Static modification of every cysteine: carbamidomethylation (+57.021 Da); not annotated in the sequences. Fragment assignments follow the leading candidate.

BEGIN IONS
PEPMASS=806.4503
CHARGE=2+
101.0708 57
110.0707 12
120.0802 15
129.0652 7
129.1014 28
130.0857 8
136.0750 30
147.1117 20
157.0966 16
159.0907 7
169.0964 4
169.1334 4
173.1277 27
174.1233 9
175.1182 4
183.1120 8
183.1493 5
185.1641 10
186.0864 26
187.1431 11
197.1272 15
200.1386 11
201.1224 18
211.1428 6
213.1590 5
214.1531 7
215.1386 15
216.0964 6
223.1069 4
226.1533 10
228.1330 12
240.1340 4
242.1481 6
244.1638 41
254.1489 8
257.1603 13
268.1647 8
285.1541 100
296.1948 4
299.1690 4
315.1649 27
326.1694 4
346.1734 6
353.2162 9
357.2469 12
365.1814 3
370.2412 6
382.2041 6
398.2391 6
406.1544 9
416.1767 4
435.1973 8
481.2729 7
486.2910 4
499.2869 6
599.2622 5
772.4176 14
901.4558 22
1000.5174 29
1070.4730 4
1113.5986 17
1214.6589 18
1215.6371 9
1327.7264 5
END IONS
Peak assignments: [(147.1117, "y1"), (244.1638, "y2"), (357.2469, "y3"), (486.2910, "y4"), (772.4176, "y7"), (901.4558, "y8"), (1000.5174, "y9"), (1113.5986, "y10"), (1214.6589, "y11"), (1327.7264, "y12"), (157.0966, "b2"), (285.1541, "b3"), (398.2391, "b4"), (499.2869, "b5"), (130.0857, "y1-NH3"), (226.1533, "y2-H2O"), (481.2729, "b5-H2O"), (129.1014, "a2"), (257.1603, "a3"), (370.2412, "a4"), (183.1493, "LP-CO internal"), (185.1641, "LV-CO internal"), (186.0864, "GQ internal"), (187.1431, "IT-CO internal"), (197.1272, "IT-H2O internal"), (211.1428, "LP internal"), (213.1590, "LV internal"), (214.1531, "QI-CO internal"), (215.1386, "IT internal"), (216.0964, "NT internal"), (242.1481, "QI internal"), (299.1690, "GQI internal"), (416.1767, "ENTA internal"), (101.0708, "immonium Q")]
Assignment: VGQITLVENTAELPK
Assignment confidence: 0.99
Mods: none
Chemical formula: C71H122N18O24
Error: -1.2 ppm
Intensity explained: 66%
Cleavages seen: 11 of 14
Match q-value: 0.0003
Observed mass: 1610.886 Da
Order taken from the database: V1-G2, N9-A11

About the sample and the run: The enzyme used for digestion was trypsin. The data come from Q Exactive. Fragment m/z values are singly charged equivalents where a charge could be assigned, and as recorded otherwise.